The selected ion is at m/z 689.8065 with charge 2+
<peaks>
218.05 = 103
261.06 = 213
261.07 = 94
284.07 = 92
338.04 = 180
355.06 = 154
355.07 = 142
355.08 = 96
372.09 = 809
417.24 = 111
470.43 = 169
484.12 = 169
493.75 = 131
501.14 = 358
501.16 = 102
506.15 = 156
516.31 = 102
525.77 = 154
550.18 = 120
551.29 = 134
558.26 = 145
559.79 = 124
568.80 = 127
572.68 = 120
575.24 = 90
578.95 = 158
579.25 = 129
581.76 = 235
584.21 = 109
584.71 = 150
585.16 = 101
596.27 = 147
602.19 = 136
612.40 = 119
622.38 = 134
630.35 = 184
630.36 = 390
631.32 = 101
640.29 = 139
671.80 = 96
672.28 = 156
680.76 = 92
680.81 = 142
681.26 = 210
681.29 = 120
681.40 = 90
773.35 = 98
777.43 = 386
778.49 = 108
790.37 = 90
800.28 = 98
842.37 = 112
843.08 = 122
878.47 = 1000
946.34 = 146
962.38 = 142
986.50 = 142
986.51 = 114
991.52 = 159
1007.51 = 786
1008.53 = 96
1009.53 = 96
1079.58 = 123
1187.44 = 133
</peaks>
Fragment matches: 417.24: y3, 516.31: y4, 630.36: y5, 777.43: y6, 878.47: y7, 1007.51: y8, 372.09: b2, 501.14: b3, 602.19: b4, 962.38: b7, 355.07: b2-NH3, 484.12: b3-NH3, 585.16: b4-NH3, 1187.44: b9-NH3, 680.81: parent-H2O++, 681.29: parent-NH3++
First choice: Y[Phospho]QETFNVIER (high, 99%)
Calculated mass: 1377.5966 Da | Bonds covered: 6 of 9 | Protein's organism: Homo sapiens | Observed mass: 1377.598 Da | Residues whose order the peaks leave open: Y1-Q2, I8-R10

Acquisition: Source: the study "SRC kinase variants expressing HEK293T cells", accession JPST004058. Species sampled: Homo sapiens. Conditions of this sample: strain: HEK293T; material: cell lysate; extract: TiO2 phosphopeptide enrichment. Digestion protease: trypsin.